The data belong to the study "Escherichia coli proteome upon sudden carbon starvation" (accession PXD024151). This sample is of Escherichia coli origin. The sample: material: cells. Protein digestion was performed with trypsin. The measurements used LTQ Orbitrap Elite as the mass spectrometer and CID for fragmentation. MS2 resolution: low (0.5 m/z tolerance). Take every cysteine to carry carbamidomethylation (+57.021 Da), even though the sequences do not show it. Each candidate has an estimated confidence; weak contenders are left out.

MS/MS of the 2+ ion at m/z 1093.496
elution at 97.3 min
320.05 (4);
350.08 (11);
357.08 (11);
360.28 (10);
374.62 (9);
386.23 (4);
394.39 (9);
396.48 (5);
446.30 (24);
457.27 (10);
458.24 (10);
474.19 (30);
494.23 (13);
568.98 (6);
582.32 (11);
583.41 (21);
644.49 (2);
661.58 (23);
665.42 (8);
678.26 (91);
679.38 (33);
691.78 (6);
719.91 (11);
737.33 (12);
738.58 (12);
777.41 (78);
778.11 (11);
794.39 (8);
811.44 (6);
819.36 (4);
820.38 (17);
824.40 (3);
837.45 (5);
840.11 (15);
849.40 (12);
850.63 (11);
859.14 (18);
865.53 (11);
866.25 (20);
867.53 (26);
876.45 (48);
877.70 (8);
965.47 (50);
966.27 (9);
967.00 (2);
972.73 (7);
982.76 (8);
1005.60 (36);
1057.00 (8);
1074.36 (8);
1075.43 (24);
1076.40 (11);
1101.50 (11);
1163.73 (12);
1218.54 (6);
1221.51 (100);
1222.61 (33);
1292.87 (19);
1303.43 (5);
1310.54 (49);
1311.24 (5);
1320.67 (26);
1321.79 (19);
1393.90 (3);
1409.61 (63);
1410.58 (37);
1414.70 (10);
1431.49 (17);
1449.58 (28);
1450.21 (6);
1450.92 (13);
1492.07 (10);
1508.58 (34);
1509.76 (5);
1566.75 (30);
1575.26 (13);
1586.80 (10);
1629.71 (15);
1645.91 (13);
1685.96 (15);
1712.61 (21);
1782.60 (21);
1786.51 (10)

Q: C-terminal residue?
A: Arginine, written R.

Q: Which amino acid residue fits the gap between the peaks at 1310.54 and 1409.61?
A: Observed difference: 99.07. Matching residue: valine (V). Residue mass: 99.07.

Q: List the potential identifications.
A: (-17.03)-QNGSETHEVESEVVGFNGQR - high

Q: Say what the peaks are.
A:
* 1221.51 = y11
* 678.26 = y6
* 777.41 = y7
* 1409.61 = b13
* 965.47 = b9
* 1310.54 = b12
* 876.45 = y8
* 1410.58 = b13 M+1
* 1005.60 = y9
* 1508.58 = b14
* 679.38 = y6 M+1
* 1222.61 = y11 M+1
* 474.19 = y4
* 1449.58 = y13
* 1320.67 = y12
* 1712.61 = b16
* 866.25 = b8
* 1321.79 = y12 M+1
* 849.40 = b8-NH3
* 737.33 = b7
* 582.32 = b6-H2O or b11-H2O++
* 360.28 = y3
* 1586.80 = y14
* 457.27 = y4-NH3
* 966.27 = b9 M+1
* 1509.76 = b14 M+1

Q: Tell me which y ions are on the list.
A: y3, y4, y6, y7, y8, y9, y11, y12, y13 and y14.

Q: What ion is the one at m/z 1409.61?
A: m/z 1409.61 represents b13, namely the first 13 residues (QNGSETHEVESEV), charge 1+.

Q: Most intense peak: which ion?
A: m/z 1221.51: y11, the last 11 residues (ESEVVGFNGQR), charge 1+.

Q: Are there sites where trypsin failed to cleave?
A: None present.